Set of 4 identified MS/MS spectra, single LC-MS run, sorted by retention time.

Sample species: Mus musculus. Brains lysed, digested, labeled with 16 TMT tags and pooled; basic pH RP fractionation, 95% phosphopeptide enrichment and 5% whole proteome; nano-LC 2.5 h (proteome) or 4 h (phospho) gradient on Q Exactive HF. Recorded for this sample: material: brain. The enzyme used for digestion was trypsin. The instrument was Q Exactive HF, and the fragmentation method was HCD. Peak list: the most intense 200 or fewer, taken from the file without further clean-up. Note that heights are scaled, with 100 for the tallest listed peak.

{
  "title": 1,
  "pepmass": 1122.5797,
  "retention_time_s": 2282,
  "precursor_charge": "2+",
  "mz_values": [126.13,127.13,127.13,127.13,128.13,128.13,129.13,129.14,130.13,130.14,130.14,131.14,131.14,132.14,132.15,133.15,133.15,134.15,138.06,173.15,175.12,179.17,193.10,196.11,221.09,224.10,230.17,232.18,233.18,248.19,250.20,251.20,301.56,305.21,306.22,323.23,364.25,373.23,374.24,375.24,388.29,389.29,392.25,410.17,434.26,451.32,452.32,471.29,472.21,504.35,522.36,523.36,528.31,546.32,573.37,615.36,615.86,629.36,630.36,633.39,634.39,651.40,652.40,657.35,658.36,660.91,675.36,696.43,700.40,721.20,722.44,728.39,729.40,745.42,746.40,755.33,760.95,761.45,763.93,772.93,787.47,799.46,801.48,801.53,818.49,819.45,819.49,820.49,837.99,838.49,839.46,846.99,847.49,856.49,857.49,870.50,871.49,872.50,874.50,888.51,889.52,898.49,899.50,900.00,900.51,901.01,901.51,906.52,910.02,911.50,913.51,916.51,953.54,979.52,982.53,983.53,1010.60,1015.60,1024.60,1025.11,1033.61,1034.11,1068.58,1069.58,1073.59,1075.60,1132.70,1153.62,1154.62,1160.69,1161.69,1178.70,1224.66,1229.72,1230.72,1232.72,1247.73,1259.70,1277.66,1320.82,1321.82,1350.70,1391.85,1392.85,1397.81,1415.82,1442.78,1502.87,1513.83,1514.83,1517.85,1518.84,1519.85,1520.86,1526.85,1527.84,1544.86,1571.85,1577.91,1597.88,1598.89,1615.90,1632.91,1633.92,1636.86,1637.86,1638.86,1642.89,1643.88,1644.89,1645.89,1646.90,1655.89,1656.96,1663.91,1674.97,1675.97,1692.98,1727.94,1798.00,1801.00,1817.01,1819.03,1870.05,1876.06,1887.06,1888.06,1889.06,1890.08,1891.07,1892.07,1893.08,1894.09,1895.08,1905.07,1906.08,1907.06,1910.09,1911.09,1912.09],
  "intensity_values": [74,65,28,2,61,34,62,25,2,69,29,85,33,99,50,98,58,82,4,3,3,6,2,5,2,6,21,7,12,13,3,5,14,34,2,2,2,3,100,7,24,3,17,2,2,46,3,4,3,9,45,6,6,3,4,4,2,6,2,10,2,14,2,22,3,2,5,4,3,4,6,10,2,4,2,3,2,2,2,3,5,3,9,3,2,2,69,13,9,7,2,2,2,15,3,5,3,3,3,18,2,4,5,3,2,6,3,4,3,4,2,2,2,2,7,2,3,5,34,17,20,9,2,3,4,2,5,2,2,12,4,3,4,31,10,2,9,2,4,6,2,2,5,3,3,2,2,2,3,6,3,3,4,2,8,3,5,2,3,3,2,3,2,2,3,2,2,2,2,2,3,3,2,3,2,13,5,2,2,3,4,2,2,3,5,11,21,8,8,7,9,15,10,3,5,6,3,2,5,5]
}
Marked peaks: y1 (451.32); y2 (522.36); y3 (651.40); y4 (722.44); y5 (819.49); y8^2 (745.42); b1 (472.21); b4 (755.33); y2-H2O (504.35); y3-H2O (633.39); y5-H2O (801.48); y6-H3PO4 (888.51); y7-H3PO4 (1320.82); y7-H3PO4^2 (660.91); y8-H3PO4 (1391.85); y8-H3PO4^2 (696.43); y9-H3PO4^2 (760.95); y10-H3PO4 (1577.91); y11-H3PO4 (1674.97); y11-H3PO4^2 (837.99); b2-H3PO4 (471.29); b3-H3PO4 (528.31); b4-H3PO4 (657.35); b5-H3PO4 (728.39); b6-H3PO4 (1160.69); parent-H3PO4^2 (1073.59); PGEAK[TMTpro] internal (787.47); tag ion (305.21); tag reporter (126.13); tag reporter (127.13); tag reporter (127.13); tag reporter (127.13); tag reporter (128.13); tag reporter (128.13); tag reporter (129.13); tag reporter (129.14); tag reporter (130.13); tag reporter (130.14); tag reporter (130.14); tag reporter (131.14); tag reporter (131.14); tag reporter (132.14); tag reporter (132.15); tag reporter (133.15); tag reporter (133.15); tag reporter (134.15); tag ion iso1 (306.22); y1 iso1 (452.32); y2 iso1 (523.36); y3-H2O iso1 (634.39); y3 iso1 (652.40); b4-H3PO4 iso1 (658.36); b5-H3PO4 iso1 (729.40); y9-H3PO4^2 iso1 (761.45); y5 iso1 (820.49); y11-H3PO4^2 iso1 (838.49); y6-H3PO4 iso1 (889.52); b6-H3PO4 iso1 (1161.69); y7-H3PO4 iso1 (1321.82); y8-H3PO4 iso1 (1392.85); y11-H3PO4 iso1 (1675.97)
Call: [TMTpro]-S[Phospho]PGEAK[TMTpro]S[Phospho]PAEAK[TMTpro]
Assignment confidence: 0.99
Runners-up: none close

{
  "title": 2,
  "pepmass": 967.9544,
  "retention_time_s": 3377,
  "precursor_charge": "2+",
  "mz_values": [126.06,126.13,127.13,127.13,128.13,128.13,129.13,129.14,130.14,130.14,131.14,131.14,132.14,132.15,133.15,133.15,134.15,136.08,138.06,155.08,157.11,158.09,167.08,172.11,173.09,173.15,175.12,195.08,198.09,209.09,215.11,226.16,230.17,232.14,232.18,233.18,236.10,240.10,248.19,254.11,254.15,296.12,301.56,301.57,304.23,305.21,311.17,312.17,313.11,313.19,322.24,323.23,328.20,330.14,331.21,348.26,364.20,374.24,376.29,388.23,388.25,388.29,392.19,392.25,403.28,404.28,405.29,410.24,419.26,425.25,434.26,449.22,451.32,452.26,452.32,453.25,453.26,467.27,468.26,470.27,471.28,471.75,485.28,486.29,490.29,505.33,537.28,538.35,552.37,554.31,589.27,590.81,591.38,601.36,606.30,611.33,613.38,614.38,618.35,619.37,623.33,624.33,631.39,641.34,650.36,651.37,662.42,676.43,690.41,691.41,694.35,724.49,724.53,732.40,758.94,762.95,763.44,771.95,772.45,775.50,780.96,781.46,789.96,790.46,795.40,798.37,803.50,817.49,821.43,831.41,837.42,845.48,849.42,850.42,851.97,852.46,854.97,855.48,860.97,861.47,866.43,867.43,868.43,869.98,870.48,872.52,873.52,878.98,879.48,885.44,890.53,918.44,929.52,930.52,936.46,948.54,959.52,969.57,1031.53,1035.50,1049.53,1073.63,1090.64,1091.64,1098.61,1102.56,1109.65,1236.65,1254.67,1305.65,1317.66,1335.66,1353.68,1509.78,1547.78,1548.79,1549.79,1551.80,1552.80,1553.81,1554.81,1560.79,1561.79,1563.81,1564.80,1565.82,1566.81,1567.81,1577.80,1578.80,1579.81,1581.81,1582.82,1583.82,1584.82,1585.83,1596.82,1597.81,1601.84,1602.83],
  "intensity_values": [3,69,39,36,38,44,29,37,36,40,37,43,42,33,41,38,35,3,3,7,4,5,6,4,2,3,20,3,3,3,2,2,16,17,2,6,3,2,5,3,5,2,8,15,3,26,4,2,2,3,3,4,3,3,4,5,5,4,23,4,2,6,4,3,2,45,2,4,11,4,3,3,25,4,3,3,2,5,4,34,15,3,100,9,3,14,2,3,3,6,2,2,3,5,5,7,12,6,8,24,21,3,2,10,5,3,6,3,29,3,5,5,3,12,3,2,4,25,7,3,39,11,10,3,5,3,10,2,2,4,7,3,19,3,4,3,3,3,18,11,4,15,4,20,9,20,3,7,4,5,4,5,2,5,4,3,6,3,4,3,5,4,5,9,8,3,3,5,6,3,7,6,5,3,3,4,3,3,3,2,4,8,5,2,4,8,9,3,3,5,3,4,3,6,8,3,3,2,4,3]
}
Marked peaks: y1 (175.12); y2 (232.14); y3 (331.21); y4 (388.23); y5 (485.28); b1 (404.28); b2 (505.33); b3 (619.37); b4 (690.41); b5 (803.50); y1-H2O (157.11); y1-NH3 (158.09); y2-NH3 (215.11); y5-NH3 (468.26); y6-H3PO4 (554.31); y7-H3PO4 (641.34); y9-H3PO4 (867.43); b3-H2O (601.36); b6-H3PO4 (872.52); b7-H3PO4 (969.57); b7-H2O (1049.53); b8-H3PO4 (1098.61); a1 (376.29); a3 (591.38); a4 (662.42); a5 (775.50); PGV internal (254.15); PGVG internal (311.17); tag ion (305.21); tag reporter (126.13); tag reporter (127.13); tag reporter (127.13); tag reporter (128.13); tag reporter (128.13); tag reporter (129.13); tag reporter (129.14); tag reporter (130.14); tag reporter (130.14); tag reporter (131.14); tag reporter (131.14); tag reporter (132.14); tag reporter (132.15); tag reporter (133.15); tag reporter (133.15); tag reporter (134.15); b1 iso1 (405.29); y5 iso1 (486.29); b4 iso1 (691.41); y9-H3PO4 iso1 (868.43); b6-H3PO4 iso1 (873.52)
Call: [TMTpro]-VTNAIS[Phospho]PESS[Phospho]PGVGR
Assignment confidence: 0.98
Runners-up: none close

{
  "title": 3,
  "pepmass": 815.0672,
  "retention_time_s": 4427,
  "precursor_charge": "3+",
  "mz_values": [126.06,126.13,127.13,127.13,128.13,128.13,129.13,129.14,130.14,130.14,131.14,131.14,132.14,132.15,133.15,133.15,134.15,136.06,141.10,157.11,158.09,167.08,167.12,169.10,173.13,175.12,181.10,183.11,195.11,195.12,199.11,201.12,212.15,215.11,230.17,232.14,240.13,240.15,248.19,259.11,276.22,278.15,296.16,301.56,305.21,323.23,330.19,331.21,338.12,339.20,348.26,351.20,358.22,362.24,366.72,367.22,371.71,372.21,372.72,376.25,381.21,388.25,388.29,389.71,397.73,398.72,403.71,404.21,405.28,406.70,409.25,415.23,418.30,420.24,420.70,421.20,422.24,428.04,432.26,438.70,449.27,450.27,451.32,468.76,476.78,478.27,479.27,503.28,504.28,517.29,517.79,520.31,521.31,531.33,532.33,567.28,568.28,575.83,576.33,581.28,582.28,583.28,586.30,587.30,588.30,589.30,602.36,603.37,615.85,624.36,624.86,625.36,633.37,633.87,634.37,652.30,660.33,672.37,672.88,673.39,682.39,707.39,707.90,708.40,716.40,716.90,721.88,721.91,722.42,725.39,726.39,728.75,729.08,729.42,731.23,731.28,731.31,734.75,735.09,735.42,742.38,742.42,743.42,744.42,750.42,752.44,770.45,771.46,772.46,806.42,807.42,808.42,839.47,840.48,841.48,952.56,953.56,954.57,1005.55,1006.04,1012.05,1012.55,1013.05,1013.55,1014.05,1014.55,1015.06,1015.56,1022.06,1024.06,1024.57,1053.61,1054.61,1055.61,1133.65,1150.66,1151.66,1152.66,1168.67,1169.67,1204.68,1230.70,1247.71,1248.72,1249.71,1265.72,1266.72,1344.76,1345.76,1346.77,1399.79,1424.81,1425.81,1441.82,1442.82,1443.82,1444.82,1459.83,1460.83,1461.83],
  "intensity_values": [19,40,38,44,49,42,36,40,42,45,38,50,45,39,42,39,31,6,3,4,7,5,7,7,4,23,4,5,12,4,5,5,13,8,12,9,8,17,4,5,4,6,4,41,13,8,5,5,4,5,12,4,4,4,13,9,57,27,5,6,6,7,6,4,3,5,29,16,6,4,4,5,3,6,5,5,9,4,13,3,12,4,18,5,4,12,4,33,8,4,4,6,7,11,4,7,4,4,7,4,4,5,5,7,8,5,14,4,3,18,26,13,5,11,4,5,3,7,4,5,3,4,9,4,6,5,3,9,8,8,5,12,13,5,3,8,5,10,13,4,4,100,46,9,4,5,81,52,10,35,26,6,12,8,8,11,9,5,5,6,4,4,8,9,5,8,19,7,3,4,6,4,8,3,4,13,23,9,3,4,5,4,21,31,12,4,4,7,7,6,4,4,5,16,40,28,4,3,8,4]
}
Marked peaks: y1 (175.12); y2 (232.14); y3 (331.21); y4 (432.26); y5 (531.33); y6 (602.36); y8 (770.45); y14^2 (721.88); b2 (567.28); y1-H2O (157.11); y1-NH3 (158.09); y2-NH3 (215.11); y4-NH3 (415.23); y8-H2O (752.44); y9-H3PO4 (839.47); y9-H3PO4^2 (420.24); y10-H3PO4 (952.56); y10-H3PO4^2 (476.78); y11-H3PO4 (1053.61); y12-H3PO4 (1150.66); y12-H3PO4^2 (575.83); y13-H3PO4 (1247.71); y13-H3PO4^2 (624.36); y14-H3PO4 (1344.76); y14-H3PO4^2 (672.88); y15-H3PO4 (1441.82); b2-CH4SO (503.28); b4-H3PO4 (806.42); b4-H3PO4^2 (403.71); PAA internal (240.13); PPT-H2O internal (278.15); PPT internal (296.16); PAAV internal (339.20); PPTL internal (409.25); tag ion (305.21); tag reporter (126.13); tag reporter (127.13); tag reporter (127.13); tag reporter (128.13); tag reporter (128.13); tag reporter (129.13); tag reporter (129.14); tag reporter (130.14); tag reporter (130.14); tag reporter (131.14); tag reporter (131.14); tag reporter (132.14); tag reporter (132.15); tag reporter (133.15); tag reporter (133.15); tag reporter (134.15); b4-H3PO4^2 iso1 (404.21); b2-CH4SO iso1 (504.28); y5 iso1 (532.33); b2 iso1 (568.28); y6 iso1 (603.37); y13-H3PO4^2 iso1 (624.86); y13-H3PO4^2 iso2 (625.36); y14-H3PO4^2 iso1 (673.39); y8 iso1 (771.46); y8 iso2 (772.46); b4-H3PO4 iso1 (807.42); b4-H3PO4 iso2 (808.42); y9-H3PO4 iso1 (840.48); y9-H3PO4 iso2 (841.48); y10-H3PO4 iso1 (953.56); y10-H3PO4 iso2 (954.57); y13-H3PO4 iso1 (1248.72); y13-H3PO4 iso2 (1249.71); y14-H3PO4 iso1 (1345.76); y14-H3PO4 iso2 (1346.77)
Call: [TMTpro]-M[Oxidation]DRT[Phospho]PPPPTLS[Phospho]PAAVTVGR
Assignment confidence: 0.99
Runners-up: none close

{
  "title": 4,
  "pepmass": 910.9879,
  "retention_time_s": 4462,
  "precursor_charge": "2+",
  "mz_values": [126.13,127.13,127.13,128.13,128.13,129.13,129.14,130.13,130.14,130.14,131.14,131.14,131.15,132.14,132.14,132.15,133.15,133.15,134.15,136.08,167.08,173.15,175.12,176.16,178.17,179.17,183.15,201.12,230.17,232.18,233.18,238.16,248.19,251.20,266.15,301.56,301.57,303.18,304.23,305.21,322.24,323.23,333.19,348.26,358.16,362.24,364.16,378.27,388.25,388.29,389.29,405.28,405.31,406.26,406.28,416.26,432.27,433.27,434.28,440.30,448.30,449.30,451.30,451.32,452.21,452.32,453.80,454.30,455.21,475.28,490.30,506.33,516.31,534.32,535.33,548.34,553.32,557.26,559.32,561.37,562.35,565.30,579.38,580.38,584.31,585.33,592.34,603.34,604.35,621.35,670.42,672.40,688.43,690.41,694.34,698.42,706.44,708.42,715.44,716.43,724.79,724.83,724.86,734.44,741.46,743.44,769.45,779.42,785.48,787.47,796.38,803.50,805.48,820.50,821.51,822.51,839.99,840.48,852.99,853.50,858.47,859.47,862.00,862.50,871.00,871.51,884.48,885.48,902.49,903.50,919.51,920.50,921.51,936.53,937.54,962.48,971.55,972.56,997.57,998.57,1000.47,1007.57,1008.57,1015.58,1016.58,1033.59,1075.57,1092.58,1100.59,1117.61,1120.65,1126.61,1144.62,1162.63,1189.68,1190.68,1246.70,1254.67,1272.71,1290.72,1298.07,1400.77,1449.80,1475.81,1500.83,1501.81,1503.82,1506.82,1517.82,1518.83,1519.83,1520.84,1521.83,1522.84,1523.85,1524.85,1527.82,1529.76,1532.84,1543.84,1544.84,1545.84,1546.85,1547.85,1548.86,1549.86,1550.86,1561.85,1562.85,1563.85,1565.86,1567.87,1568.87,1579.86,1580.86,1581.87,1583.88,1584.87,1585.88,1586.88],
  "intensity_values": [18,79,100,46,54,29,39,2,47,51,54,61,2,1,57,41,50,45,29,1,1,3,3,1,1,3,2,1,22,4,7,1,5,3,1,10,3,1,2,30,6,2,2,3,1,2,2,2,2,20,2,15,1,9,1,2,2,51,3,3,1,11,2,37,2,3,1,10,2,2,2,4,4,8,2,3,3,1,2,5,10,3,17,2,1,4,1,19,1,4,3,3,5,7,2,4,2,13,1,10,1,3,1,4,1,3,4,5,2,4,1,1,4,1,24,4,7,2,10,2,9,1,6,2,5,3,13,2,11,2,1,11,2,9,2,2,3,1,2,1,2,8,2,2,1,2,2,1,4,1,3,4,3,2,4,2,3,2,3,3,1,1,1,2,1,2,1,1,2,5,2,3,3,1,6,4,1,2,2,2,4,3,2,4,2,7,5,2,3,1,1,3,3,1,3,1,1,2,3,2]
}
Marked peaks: y1 (451.32); y2 (579.38); y3 (708.42); y4 (821.51); y5 (936.53); y6 (1007.57); y7 (1120.65); b1 (433.27); b2 (534.32); b6 (1000.47); y2-H2O (561.37); y2-NH3 (562.35); y3-H2O (690.41); y4-H2O (803.50); y5-NH3 (919.51); y8-H3PO4 (1189.68); y9-H3PO4 (1290.72); b2-H2O (516.31); b3-H3PO4 (603.34); b4-H3PO4 (716.43); b5-H3PO4 (787.47); b6-H3PO4 (902.49); b7-H3PO4 (1015.58); b8-H3PO4 (1144.62); a1 (405.28); a2 (506.33); parent-H3PO4^2 (862.00); DLE internal (358.16); tag ion (305.21); tag reporter (126.13); tag reporter (127.13); tag reporter (127.13); tag reporter (128.13); tag reporter (128.13); tag reporter (129.13); tag reporter (129.14); tag reporter (130.13); tag reporter (130.14); tag reporter (130.14); tag reporter (131.14); tag reporter (131.14); tag reporter (131.15); tag reporter (132.14); tag reporter (132.14); tag reporter (132.15); tag reporter (133.15); tag reporter (133.15); tag reporter (134.15); a1 iso1 (406.28); b1 iso1 (434.28); y1 iso1 (452.32); b2 iso1 (535.33); y2 iso1 (580.38); b3-H3PO4 iso1 (604.35); y4 iso1 (822.51); parent-H3PO4^2 iso1 (862.50); b6-H3PO4 iso1 (903.50); y5 iso1 (937.54); y6 iso1 (1008.57); b7-H3PO4 iso1 (1016.58); y8-H3PO4 iso1 (1190.68)
Call: [TMTpro]-QTS[Phospho]LADLEQK[TMTpro]
Assignment confidence: 0.99
Runners-up: none close